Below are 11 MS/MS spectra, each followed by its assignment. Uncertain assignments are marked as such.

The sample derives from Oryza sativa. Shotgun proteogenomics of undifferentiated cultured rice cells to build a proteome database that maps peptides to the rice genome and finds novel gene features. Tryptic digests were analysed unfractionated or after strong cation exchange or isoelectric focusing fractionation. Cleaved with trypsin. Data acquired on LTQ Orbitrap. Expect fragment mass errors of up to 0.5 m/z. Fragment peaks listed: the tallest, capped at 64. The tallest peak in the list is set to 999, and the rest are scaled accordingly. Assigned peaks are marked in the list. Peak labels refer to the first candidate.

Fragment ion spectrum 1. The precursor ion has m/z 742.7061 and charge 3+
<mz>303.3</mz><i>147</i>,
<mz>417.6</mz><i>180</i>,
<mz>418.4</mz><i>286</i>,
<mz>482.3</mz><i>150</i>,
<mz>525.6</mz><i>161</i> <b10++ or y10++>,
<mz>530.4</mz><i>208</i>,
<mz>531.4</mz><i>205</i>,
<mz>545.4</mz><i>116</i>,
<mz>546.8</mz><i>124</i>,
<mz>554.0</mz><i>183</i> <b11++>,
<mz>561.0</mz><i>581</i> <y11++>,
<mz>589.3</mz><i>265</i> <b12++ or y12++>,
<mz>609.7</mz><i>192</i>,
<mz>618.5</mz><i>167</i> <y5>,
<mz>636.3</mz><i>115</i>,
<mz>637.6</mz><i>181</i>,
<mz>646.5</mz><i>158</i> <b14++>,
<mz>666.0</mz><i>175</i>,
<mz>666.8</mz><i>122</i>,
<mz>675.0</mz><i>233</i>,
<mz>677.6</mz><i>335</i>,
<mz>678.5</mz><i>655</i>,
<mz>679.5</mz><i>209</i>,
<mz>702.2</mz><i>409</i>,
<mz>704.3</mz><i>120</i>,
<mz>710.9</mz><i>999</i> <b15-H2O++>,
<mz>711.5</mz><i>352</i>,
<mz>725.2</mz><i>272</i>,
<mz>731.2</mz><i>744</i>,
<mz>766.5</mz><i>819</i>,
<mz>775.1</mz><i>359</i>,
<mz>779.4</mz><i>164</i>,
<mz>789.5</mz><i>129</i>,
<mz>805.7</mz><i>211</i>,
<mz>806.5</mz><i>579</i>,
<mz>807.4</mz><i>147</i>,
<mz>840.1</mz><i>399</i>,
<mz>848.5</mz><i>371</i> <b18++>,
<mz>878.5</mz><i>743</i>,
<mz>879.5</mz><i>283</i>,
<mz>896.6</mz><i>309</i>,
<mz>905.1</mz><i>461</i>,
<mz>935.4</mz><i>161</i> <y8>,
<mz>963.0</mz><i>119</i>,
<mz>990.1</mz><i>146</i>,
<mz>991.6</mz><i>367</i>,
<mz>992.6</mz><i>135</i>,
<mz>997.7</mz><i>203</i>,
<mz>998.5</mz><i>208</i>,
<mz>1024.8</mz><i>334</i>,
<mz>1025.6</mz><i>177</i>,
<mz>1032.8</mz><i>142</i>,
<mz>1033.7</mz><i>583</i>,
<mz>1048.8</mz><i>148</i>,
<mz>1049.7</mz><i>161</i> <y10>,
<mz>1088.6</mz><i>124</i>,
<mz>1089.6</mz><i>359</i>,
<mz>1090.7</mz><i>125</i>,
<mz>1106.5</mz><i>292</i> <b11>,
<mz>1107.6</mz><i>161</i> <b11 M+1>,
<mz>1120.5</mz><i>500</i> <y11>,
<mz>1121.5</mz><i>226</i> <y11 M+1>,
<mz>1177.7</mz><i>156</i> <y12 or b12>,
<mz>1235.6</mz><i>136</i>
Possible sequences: {"AEGGKM[+15.9949]VC[+57.0215]VTGAGGFIGSWVVK": "70%", "another sequence or form": "30%"}
Precursor neutral mass: 2225.096 Da

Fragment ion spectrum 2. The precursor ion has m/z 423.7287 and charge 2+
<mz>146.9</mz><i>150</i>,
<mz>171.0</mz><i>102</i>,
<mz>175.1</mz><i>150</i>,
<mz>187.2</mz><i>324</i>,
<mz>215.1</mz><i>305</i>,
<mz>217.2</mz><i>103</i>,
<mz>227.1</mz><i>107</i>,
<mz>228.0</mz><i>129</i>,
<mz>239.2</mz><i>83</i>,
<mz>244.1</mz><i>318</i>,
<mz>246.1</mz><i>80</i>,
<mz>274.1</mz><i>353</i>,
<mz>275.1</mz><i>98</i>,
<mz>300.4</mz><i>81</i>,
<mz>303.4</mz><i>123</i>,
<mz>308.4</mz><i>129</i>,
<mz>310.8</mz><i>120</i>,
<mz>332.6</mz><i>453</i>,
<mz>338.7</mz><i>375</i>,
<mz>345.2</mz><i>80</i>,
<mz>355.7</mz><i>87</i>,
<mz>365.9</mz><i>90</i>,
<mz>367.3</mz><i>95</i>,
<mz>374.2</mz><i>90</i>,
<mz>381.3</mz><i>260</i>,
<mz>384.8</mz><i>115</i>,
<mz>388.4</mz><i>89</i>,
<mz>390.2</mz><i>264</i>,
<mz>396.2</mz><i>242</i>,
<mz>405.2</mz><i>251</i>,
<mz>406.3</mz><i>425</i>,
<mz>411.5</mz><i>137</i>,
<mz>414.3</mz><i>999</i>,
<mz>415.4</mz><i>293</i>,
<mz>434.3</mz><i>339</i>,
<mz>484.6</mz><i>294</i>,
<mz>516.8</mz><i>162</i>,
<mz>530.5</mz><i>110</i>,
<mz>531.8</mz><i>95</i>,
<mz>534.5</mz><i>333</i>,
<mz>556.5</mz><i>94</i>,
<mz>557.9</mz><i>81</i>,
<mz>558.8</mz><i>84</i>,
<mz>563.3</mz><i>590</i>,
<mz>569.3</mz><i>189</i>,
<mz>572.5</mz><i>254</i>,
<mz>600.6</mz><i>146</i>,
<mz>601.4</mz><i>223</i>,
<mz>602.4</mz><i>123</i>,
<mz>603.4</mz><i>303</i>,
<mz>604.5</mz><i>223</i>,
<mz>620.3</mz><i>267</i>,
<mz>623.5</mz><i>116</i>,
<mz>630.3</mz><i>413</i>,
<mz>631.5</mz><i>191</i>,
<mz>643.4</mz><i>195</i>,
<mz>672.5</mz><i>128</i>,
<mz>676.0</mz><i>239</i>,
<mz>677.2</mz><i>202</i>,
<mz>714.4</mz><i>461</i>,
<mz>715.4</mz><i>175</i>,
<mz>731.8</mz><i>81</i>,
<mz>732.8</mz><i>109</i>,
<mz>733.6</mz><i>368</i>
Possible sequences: no peptide assigned
Precursor neutral mass: 845.443 Da

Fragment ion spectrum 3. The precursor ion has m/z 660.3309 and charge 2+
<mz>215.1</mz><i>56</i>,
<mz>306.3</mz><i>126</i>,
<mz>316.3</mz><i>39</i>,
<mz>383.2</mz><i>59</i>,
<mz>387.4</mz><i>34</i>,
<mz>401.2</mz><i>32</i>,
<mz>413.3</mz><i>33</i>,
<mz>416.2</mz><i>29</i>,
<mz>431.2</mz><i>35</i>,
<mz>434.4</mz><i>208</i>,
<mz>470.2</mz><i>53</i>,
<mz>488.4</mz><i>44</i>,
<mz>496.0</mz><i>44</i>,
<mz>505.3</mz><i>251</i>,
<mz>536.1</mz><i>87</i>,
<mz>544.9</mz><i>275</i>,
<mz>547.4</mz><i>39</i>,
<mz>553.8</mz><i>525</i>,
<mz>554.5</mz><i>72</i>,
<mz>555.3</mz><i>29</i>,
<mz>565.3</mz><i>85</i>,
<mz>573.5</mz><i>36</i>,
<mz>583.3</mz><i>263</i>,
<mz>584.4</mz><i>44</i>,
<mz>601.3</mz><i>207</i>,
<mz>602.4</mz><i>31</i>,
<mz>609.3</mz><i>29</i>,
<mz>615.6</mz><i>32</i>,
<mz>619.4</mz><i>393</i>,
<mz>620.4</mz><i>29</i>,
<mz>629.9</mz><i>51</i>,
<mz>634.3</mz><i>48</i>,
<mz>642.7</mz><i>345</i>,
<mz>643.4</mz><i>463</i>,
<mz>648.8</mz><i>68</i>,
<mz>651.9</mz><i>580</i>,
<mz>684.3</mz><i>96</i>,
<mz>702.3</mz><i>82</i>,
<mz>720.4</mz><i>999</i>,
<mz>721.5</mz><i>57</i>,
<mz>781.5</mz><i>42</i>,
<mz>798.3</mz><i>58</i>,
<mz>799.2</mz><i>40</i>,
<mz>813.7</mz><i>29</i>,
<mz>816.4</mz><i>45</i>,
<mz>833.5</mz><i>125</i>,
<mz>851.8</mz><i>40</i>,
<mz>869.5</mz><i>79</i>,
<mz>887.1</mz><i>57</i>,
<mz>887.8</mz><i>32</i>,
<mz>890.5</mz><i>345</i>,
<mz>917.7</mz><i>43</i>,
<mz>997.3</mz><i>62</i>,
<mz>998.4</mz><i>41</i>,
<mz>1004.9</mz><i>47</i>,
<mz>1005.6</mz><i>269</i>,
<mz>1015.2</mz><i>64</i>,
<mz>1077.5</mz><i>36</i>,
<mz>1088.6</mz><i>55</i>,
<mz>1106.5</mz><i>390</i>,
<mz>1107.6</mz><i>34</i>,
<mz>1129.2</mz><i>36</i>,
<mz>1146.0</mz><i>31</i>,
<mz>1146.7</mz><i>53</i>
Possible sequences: unknown
Precursor neutral mass: 1318.647 Da

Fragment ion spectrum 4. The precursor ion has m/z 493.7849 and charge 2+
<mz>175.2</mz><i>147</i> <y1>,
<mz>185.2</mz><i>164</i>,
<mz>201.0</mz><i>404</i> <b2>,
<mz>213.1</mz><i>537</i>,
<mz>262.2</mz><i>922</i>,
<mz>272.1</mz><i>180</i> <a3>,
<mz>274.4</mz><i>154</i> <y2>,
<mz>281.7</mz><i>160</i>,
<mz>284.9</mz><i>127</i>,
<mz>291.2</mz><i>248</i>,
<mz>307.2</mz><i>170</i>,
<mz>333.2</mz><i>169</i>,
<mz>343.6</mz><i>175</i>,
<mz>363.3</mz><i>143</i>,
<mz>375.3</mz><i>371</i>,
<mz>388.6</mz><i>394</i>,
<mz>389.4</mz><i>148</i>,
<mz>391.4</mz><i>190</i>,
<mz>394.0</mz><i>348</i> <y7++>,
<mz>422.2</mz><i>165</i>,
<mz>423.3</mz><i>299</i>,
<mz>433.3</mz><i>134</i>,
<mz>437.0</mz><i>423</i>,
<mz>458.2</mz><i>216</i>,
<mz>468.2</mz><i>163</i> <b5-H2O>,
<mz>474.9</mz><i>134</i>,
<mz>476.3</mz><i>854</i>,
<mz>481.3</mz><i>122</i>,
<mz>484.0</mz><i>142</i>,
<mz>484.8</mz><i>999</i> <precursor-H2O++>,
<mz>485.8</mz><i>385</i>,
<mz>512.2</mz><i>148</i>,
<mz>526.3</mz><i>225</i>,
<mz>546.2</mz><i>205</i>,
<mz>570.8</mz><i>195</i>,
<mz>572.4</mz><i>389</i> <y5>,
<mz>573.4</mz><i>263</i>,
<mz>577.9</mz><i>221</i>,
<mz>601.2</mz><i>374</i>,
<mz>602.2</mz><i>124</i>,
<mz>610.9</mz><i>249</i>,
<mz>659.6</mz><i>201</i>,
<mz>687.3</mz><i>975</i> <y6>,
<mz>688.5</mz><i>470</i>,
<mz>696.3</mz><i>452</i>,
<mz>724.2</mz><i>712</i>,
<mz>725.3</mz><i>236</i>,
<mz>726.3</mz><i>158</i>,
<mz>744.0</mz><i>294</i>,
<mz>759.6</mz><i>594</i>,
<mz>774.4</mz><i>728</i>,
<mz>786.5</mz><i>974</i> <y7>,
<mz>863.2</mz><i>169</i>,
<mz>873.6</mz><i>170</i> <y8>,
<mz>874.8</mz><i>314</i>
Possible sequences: {"LSVDALNVR": "98%"}
Bond coverage: 6 of 8
Precursor neutral mass: 985.555 Da
Residues the ladder does not order: A5-N7

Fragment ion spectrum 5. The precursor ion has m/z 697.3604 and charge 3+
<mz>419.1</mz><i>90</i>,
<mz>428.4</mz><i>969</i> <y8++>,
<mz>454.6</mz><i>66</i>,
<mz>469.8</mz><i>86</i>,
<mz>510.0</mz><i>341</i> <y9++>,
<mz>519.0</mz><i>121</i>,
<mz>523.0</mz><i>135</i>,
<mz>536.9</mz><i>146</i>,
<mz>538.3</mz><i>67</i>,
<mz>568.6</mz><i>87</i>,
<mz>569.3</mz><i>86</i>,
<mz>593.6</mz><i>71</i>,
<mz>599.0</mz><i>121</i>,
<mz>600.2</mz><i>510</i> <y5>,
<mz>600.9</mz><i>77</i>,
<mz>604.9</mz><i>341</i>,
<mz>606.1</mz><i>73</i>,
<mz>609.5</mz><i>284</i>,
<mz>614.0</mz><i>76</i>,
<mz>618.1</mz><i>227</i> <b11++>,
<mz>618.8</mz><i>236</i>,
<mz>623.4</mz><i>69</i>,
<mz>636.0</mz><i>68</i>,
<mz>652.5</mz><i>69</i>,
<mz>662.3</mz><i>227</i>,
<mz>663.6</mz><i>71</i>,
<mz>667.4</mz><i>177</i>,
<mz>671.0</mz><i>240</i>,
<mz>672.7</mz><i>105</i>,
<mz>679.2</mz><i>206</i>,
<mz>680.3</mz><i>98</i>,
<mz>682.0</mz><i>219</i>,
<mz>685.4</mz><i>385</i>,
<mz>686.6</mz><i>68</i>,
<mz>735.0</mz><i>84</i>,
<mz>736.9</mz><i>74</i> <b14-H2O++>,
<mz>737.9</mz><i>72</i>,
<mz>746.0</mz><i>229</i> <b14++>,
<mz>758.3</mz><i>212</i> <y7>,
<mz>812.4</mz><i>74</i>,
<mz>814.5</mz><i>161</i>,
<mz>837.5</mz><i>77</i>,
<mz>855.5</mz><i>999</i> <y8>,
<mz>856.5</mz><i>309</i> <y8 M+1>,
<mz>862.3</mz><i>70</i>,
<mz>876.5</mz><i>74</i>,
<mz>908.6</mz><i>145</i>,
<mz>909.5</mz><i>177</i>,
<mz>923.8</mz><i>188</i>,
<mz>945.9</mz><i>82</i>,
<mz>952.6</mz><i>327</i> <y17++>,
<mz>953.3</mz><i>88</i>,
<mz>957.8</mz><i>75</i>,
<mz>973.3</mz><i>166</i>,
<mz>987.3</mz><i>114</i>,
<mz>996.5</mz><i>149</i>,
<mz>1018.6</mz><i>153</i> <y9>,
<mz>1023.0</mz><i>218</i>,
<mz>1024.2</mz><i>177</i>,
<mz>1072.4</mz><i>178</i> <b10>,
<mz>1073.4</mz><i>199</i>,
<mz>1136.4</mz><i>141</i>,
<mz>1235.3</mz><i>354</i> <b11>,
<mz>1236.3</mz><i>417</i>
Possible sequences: {"VSSC[+57.0215]GLFHIAYPSAPDQLK": "90%"}
Bond coverage: 5 of 18
Precursor neutral mass: 2089.059 Da
Residues the ladder does not order: V1-S2, S3-A10, S13-A14, P15-K19

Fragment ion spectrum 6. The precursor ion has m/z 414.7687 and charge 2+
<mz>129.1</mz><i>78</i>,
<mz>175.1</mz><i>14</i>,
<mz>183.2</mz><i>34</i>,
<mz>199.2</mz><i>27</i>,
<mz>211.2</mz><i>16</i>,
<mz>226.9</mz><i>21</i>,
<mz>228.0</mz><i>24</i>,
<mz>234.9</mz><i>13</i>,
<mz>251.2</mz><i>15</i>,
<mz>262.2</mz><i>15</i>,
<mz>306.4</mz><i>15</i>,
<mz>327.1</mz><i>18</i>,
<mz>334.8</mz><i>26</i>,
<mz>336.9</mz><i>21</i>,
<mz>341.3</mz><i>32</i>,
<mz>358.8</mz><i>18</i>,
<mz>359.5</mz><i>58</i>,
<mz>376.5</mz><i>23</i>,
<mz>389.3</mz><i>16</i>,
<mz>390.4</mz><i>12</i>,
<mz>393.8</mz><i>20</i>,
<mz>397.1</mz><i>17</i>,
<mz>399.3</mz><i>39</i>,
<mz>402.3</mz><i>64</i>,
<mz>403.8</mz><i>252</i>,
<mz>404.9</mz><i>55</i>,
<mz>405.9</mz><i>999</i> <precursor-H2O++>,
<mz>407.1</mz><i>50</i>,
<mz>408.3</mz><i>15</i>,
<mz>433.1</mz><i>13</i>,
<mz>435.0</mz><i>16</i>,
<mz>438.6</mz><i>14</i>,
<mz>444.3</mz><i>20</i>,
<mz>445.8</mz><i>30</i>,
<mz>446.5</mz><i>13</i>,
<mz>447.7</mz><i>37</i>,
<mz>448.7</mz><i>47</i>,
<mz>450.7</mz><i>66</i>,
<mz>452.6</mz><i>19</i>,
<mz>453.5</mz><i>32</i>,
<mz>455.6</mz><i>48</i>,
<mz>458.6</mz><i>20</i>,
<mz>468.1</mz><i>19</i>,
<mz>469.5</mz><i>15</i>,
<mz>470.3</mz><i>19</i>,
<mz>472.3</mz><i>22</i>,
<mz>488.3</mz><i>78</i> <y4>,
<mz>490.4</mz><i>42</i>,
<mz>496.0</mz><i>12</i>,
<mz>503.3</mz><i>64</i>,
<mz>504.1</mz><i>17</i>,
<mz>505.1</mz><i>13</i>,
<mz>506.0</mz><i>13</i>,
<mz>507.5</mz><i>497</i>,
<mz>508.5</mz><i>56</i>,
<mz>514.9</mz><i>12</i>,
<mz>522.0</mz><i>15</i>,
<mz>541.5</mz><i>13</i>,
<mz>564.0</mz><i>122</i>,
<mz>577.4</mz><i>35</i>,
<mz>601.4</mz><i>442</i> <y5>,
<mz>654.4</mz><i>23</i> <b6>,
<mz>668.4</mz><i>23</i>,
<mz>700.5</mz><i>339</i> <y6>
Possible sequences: {"KVLEAIR": "85%", "another sequence or form": "15%"}
Bond coverage: 4 of 6
Precursor neutral mass: 827.523 Da
Residues the ladder does not order: E4-I6

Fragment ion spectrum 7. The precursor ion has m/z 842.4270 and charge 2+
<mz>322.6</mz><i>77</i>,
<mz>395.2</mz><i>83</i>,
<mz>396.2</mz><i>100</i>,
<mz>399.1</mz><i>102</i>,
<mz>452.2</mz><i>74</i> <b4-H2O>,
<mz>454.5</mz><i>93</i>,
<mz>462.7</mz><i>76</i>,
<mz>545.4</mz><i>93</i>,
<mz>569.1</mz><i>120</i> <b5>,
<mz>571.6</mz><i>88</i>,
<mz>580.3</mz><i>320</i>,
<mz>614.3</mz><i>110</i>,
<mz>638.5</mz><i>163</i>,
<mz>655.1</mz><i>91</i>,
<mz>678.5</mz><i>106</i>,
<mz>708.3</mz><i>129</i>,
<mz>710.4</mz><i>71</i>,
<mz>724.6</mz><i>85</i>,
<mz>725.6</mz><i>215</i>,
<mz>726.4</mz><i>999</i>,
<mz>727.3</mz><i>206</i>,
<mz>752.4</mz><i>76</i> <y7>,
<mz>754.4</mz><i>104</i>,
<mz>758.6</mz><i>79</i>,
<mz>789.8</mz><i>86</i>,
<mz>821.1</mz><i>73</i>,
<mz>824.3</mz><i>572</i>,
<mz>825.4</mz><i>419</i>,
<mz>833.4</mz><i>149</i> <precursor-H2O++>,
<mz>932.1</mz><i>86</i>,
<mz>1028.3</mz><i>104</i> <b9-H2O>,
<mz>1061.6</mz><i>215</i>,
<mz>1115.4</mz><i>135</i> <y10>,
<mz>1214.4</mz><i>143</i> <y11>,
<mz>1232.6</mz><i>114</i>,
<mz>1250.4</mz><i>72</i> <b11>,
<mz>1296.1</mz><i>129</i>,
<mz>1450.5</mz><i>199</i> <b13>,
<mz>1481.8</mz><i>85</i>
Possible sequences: {"DLLQVESFNGFTVSK": "90%"}
Bond coverage: 5 of 14
Precursor neutral mass: 1682.839 Da
Residues the ladder does not order: D1-Q4, E6-F8, N9-F11, T12-V13, S14-K15

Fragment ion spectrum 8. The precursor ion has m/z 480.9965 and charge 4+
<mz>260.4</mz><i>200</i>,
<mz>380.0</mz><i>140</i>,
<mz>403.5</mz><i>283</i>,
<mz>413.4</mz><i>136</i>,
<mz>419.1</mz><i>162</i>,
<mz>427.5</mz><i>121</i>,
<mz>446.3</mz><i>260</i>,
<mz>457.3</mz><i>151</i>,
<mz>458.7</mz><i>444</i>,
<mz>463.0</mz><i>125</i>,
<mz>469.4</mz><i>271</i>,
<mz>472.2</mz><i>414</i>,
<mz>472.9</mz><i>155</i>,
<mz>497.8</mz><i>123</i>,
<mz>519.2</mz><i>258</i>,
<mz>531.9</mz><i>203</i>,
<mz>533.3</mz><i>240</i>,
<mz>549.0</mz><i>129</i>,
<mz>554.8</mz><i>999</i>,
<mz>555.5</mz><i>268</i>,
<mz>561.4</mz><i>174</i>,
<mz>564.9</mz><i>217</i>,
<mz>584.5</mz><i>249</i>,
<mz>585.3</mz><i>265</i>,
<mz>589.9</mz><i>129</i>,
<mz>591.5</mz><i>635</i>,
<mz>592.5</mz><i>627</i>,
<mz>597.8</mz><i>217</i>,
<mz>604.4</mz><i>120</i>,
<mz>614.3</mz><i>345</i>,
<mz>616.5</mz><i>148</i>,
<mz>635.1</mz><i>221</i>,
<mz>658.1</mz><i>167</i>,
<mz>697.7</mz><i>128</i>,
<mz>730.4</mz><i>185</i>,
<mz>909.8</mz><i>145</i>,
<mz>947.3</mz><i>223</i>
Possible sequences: none found
Precursor neutral mass: 1919.957 Da

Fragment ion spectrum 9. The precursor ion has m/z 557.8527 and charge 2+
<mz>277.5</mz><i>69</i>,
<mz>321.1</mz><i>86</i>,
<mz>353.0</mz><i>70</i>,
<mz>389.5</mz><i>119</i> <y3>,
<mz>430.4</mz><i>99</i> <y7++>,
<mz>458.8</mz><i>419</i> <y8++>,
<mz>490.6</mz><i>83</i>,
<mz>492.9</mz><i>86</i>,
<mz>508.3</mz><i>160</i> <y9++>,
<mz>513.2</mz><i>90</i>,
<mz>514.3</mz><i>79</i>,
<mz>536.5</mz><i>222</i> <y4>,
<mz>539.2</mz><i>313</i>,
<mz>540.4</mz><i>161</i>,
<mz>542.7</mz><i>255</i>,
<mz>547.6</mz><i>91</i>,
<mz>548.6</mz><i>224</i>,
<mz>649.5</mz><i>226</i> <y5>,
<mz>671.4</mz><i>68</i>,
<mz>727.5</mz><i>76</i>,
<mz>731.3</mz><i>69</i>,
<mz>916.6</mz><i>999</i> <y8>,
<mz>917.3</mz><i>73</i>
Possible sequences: {"VVGPILFTLR": "99%"}
Bond coverage: 6 of 9
Precursor neutral mass: 1113.691 Da
Residues the ladder does not order: P4-I5, T8-R10

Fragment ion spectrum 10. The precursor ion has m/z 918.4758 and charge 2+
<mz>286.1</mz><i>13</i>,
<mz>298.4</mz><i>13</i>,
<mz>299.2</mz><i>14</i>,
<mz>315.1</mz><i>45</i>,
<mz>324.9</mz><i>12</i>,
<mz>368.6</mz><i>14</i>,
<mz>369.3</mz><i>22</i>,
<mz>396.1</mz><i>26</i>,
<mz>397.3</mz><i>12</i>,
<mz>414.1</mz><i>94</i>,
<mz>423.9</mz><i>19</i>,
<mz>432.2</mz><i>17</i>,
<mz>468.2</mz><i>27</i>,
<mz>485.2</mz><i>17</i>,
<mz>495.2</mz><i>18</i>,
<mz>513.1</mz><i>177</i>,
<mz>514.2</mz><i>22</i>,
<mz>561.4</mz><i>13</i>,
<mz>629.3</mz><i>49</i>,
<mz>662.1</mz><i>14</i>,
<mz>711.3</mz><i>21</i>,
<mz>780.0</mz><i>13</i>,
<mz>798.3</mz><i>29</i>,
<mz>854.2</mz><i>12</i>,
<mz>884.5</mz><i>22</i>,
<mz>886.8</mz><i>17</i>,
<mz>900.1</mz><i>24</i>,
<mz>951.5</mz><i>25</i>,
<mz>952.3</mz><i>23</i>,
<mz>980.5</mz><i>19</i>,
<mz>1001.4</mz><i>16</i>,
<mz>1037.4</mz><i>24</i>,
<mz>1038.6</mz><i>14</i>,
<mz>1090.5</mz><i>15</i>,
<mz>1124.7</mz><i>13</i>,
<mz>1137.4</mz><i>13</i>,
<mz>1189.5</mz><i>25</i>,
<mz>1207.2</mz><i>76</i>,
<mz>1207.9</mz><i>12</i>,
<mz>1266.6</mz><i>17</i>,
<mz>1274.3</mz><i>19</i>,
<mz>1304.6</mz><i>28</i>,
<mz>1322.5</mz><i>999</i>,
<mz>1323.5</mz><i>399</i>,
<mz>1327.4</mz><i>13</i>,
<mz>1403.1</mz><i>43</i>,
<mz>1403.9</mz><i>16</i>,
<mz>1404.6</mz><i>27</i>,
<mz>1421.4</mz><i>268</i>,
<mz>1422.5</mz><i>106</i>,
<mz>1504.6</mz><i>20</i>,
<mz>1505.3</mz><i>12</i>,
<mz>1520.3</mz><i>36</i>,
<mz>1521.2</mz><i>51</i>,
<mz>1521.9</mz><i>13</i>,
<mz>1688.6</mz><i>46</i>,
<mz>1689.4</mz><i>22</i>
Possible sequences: unassigned
Precursor neutral mass: 1834.937 Da

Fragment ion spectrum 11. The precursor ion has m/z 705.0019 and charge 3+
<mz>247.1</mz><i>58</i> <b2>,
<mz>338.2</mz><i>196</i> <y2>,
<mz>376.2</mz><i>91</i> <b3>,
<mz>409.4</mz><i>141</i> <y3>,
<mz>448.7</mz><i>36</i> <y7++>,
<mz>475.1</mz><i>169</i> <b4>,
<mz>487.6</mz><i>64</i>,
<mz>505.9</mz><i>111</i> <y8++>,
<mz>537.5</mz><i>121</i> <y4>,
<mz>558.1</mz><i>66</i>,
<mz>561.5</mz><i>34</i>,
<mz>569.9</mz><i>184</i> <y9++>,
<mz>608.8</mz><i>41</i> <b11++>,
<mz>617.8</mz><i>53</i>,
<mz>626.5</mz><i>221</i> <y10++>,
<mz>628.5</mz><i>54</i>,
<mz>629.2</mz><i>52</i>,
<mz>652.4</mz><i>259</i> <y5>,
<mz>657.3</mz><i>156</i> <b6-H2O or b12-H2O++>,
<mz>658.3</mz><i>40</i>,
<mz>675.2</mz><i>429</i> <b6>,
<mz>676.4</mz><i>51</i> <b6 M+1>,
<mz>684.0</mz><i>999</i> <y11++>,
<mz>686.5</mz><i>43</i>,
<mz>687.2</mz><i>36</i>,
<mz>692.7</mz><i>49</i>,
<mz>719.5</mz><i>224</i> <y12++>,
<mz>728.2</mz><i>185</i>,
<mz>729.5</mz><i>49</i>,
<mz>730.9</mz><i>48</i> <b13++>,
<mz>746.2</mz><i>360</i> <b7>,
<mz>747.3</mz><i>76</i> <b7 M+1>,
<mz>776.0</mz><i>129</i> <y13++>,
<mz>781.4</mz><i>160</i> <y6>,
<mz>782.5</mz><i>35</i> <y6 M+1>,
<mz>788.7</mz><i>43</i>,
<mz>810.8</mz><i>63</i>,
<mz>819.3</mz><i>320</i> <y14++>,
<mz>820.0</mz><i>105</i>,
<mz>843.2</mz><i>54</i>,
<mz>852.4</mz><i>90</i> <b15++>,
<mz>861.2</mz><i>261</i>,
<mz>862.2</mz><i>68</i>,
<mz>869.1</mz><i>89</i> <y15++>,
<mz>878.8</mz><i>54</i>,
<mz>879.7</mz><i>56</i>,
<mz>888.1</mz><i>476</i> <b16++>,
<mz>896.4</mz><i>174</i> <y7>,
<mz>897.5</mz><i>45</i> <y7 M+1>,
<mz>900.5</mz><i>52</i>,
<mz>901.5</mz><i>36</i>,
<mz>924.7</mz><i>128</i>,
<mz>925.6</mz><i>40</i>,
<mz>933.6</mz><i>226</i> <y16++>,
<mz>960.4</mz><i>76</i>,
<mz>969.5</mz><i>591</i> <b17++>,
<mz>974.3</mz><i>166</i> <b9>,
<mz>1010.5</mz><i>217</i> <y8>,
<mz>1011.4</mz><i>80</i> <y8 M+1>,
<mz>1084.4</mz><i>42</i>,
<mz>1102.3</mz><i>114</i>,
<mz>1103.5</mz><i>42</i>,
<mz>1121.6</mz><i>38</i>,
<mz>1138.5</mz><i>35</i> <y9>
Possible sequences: {"VFEVSLADLQNDEDQAYR via the M+1 peak": "90%"}
Bond coverage: 16 of 17
Precursor neutral mass: 2111.984 Da (M+1 peak)
Residues the ladder does not order: V1-F2